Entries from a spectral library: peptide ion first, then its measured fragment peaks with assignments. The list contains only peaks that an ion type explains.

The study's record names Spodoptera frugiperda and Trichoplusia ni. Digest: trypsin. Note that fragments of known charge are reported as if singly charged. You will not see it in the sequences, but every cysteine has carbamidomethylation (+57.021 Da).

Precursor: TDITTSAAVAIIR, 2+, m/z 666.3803
(158.092, 16) = y1-NH3
(175.119, 100) = y1
(189.087, 16) = a2
(217.082, 51) = b2
(242.150, 16) = internal AAV
(271.176, 17) = y2-NH3
(288.203, 23) = y2
(330.165, 17) = b3
(472.323, 13) = y4
(571.392, 15) = y5
(642.430, 28) = y6
(713.468, 31) = y7
(800.500, 56) = y8
(901.548, 63) = y9
(1002.596, 75) = y10
Posterior probability: 0.99